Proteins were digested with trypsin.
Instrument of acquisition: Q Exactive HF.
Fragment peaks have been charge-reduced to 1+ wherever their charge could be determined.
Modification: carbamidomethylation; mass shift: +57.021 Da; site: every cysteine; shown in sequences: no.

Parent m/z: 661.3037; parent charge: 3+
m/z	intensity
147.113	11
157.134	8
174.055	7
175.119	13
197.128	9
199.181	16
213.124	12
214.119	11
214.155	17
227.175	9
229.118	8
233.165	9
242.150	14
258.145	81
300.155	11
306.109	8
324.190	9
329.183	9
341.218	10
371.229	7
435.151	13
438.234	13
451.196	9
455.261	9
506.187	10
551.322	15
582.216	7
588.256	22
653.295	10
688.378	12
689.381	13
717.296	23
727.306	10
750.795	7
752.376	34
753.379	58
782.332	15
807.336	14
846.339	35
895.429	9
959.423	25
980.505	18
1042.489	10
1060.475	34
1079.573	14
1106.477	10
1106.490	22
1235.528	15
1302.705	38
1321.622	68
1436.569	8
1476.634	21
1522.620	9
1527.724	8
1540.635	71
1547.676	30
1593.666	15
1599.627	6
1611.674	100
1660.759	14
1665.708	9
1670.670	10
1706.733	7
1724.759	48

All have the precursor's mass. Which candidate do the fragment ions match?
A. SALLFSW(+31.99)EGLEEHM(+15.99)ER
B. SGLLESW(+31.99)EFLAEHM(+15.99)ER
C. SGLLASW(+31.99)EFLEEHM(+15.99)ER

The peptide is SGLLASW(+31.99)EFLEEHM(+15.99)ER (C). Series b and y, matched ions: 6 for A, 8 for B and 14 for C.

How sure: 90%
Peak labels: 175.119 (y1); 199.181 (internal LL-CO); 227.175 (internal LL); 258.145 (b3); 306.109 (internal SW(+31.99)); 371.229 (b4); 435.151 (internal SW(+31.99)E); 451.196 (y3); 506.187 (internal ASW(+31.99)E); 582.216 (internal SW(+31.99)EF); 588.256 (y4); 653.295 (y5-CH4SO); 717.296 (y5); 727.306 (y10 2+); 846.339 (y6); 895.429 (y7-CH4SO); 959.423 (y7); 1042.489 (y8-CH4SO); 1106.490 (y8); 1235.528 (y9); 1436.569 (y10-NH3); 1476.634 (y11-CH4SO); 1522.620 (y11-H2O); 1540.635 (y11); 1547.676 (y12-CH4SO); 1593.666 (y12-H2O); 1611.674 (y12); 1660.759 (y13-CH4SO); 1706.733 (y13-H2O); 1724.759 (y13)